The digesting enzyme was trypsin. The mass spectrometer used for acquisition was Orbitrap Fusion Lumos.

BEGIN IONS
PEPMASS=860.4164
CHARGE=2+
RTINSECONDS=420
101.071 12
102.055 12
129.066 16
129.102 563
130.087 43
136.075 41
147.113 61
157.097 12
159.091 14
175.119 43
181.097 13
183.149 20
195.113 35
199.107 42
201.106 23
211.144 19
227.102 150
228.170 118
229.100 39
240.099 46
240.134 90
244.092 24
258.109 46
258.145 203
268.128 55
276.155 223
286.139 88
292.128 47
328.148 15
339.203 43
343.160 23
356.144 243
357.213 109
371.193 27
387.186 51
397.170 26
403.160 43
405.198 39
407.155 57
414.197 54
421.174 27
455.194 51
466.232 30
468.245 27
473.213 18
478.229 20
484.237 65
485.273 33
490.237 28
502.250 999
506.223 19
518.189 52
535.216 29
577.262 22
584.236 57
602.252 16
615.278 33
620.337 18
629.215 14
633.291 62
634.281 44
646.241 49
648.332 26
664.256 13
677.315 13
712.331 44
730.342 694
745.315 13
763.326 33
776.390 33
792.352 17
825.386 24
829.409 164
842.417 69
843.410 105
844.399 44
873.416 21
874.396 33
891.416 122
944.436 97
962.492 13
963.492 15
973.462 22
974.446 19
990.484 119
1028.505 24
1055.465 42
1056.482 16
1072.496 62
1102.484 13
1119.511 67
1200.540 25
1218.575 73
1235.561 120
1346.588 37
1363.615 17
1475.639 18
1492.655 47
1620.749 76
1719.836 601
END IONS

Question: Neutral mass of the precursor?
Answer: Applying (m/z − 1.00728) × 2 yields 1718.818 Da.

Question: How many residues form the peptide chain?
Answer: Its length is 14 residues.

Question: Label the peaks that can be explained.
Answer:
- 101.07: immonium Q
- 102.06: immonium E
- 129.10: y1-H2O+
- 130.09: y1-NH3+
- 136.08: immonium Y
- 147.11: y1+
- 199.11: internal PE-CO
- 201.11: internal PM-CO
- 211.14: b2-NH3+
- 227.10: internal PE
- 228.17: b2+
- 229.10: internal PM
- 240.10: internal EQ-H2O
- 244.09: internal QD
- 258.11: internal EQ
- 258.15: y2-H2O+
- 276.16: y2+
- 292.13: internal QY
- 339.20: b3-H2O+
- 343.16: internal QDV
- 356.14: internal PEE
- 357.21: b3+
- 387.19: y3-H2O+
- 405.20: y3+
- 407.16: internal YQD
- 455.19: internal PMPE
- 468.25: b4-NH3+
- 484.24: y4-H2O+
- 485.27: b4+
- 502.25: y4+
- 506.22: internal YQDV
- 535.22: internal QYQD
- 584.24: internal PMPEE
- 615.28: y5-H2O+
- 620.34: a5+
- 633.29: y5+
- 648.33: b5+
- 712.33: y6-H2O+
- 730.34: y6+
- 776.39: b6+
- 829.41: y7+
- 873.42: b7-H2O+
- 874.40: b7-NH3+
- 891.42: b7+
- 944.44: y8+
- 962.49: a8+
- 963.49: a8+ isotope
- 973.46: b8-NH3+
- 990.48: b8+
- 1055.47: y9-NH3+
- 1072.50: y9+
- 1218.58: b10+
- 1235.56: y10+
- 1346.59: y11-NH3+
- 1363.62: y11+
- 1475.64: y12-NH3+
- 1492.66: y12+
- 1620.75: y13+

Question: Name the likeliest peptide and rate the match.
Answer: VKEQYQDVPMPEEK [almost certain]

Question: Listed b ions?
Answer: b2, b3, b4, b5, b6, b7, b8 and b10.